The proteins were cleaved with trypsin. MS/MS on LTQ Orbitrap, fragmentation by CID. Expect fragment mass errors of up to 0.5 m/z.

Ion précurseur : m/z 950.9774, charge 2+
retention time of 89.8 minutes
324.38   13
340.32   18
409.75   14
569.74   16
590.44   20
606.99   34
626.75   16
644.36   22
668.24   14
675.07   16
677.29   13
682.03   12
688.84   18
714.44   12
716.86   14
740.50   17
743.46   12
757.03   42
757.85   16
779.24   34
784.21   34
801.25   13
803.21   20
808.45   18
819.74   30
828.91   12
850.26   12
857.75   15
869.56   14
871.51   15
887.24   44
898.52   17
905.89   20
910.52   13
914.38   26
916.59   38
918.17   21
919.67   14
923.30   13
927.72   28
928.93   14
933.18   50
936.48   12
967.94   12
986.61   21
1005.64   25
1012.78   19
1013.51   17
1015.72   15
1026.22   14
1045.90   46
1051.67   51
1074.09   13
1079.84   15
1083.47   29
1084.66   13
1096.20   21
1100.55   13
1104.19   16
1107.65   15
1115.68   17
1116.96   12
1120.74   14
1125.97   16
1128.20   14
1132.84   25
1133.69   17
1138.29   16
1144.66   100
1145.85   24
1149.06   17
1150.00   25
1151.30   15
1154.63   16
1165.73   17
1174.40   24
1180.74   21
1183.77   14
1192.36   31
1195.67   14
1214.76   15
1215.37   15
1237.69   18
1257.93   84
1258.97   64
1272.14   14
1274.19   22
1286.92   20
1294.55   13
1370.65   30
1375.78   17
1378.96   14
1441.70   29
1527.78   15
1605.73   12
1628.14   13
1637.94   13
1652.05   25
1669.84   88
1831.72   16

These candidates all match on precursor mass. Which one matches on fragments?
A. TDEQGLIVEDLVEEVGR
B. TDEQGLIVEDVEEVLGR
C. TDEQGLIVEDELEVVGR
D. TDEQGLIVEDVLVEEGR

(A)
Matches (b and y ions) = 13 for A, 11 for B, 11 for C and 11 for D.

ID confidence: confident
Labelled peaks: 916.59 y(8) | 1045.90 y(9) | 1144.66 y(10) | 1257.93 y(11) | 1370.65 y(12) | 714.44 y(13)++ | 644.36 b(6) | 1100.55 b(10) | 1441.70 b(13) | 1669.84 b(15) | 898.52 y(8)-H2O | 740.50 b(7)-NH3 | 1083.47 b(10)-NH3 | 1195.67 b(11)-H2O | 1084.66 b(10)-NH3 isotope | 1145.85 y(10) isotope | 1258.97 y(11) isotope